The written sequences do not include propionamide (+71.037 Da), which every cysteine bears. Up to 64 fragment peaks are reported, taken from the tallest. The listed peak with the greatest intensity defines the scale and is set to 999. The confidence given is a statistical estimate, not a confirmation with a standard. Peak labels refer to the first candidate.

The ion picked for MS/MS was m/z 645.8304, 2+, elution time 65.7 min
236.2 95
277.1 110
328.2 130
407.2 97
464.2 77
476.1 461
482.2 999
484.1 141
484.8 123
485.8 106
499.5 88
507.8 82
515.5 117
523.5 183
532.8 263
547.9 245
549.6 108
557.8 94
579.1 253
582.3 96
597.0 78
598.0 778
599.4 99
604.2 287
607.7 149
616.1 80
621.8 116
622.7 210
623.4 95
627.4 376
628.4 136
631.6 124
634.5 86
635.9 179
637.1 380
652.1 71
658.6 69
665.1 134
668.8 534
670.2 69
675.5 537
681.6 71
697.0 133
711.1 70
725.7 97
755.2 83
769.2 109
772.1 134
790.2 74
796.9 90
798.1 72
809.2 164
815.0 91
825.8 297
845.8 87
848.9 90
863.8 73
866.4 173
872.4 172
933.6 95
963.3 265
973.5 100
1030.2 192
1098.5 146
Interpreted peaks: y4 at 476.1; y5 +Q at 604.2; y6 +A at 675.5; y9 +GQL at 973.5; b6 at 616.1; b6-H2O at 598.0; b7-NH3 at 670.2; b11-H2O at 1098.5; precursor-H2O++ at 637.1
Call: EMGGQLAQSLTR
Match confidence: probable
Formula: C52H91N17O19S | Theoretical neutral mass: 1289.6398 Da | Precursor mass error: +5.0 ppm | Share of listed intensity explained: 25% | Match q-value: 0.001 | Precursor neutral mass: 1289.646 Da

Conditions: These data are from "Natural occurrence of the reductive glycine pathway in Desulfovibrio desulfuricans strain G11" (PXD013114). Source organism: Desulfovibrio falkowii. Tests whether Desulfovibrio desulfuricans strain G11 fixes CO2 through the reductive glycine pathway. Label-free proteomes of cells grown autotrophically (H2/CO2/sulphate) were compared with cells grown heterotrophically with added acetate (acetate/H2/CO2/sulphate), in biological replicates; only two heterotrophic runs are in this set. Experimental condition: strain: G11 (DSM 7057); material: cells; medium: heterotrophic (acetate/H2/CO2/sulphate); time: late exponential phase. For digestion, trypsin was used. Precursors were fragmented using CID; instrument: LTQ Orbitrap. Fragment tolerance: 0.5 m/z.